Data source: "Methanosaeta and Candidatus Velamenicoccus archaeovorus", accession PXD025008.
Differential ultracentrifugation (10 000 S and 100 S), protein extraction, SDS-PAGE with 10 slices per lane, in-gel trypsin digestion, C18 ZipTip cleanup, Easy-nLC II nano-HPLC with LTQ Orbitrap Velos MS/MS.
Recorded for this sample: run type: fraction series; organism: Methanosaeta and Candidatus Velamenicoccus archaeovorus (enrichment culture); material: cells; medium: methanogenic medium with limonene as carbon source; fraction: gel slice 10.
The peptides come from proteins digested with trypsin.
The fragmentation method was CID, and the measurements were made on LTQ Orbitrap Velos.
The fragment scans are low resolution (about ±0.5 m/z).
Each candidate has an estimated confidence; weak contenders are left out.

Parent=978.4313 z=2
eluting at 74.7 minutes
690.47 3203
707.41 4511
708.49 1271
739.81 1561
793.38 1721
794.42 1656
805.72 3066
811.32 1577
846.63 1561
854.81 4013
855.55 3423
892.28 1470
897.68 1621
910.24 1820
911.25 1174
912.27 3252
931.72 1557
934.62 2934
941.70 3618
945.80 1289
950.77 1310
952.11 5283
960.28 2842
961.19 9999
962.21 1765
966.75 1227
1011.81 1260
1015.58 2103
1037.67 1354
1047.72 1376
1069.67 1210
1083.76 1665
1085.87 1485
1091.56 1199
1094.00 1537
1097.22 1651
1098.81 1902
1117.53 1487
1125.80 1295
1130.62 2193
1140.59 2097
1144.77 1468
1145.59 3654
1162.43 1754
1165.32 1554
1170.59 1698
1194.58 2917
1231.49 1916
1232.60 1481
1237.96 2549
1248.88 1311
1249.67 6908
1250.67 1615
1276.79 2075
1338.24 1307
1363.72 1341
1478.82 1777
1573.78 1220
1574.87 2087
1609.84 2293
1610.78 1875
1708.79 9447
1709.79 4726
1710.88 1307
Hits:
1) GPNNPGGISFGFMSDMVQT, probability 99%
Mods: none | Precursor mass error: -3.7 ppm | Intensity explained: 38% | Backbone bonds with an ion: 10 of 18 | Observed mass: 1954.848 Da
Annotated peaks: b8-NH3 = 690.47; b8 = 707.41; b8 M+1 = 708.49; y7-H2O = 793.38; y7 = 811.32; b10 = 941.70; y9 = 1015.58; b12 = 1145.59; y10 = 1162.43; y11 = 1249.67; y11 M+1 = 1250.67; b13 = 1276.79; b14 = 1363.72; b15 = 1478.82; y15 = 1573.78; b16 = 1609.84; b16 M+1 = 1610.78; b17 = 1708.79; b17 M+1 = 1709.79